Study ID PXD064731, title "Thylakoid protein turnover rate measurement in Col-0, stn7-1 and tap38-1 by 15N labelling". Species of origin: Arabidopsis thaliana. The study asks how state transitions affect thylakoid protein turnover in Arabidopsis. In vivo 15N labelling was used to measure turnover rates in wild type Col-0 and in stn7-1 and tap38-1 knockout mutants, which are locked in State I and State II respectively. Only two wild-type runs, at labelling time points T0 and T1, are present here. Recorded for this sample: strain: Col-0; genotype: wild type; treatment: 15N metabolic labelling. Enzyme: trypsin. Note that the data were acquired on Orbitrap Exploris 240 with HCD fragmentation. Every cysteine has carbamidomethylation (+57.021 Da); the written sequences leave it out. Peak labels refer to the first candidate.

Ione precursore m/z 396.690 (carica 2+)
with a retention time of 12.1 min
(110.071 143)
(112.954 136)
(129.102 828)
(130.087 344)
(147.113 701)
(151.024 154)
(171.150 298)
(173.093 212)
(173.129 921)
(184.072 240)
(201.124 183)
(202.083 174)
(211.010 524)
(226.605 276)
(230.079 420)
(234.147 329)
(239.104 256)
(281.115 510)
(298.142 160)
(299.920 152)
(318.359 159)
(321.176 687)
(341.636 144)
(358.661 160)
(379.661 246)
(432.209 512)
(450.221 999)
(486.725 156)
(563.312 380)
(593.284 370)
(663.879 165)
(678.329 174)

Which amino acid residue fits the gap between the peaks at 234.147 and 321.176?
The two peaks differ by 87.029; this matches serine (S), residue mass 87.032.

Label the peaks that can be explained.
147.113  y1
234.147  y2
321.176  y3
450.221  y4
563.312  y5
678.329  y6
230.079  b2
129.102  y1-H2O
130.087  y1-NH3
432.209  y4-H2O
202.083  a2

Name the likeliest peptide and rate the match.
NDIESSK
Estimated confidence: 0.99
Alternative assignments: none close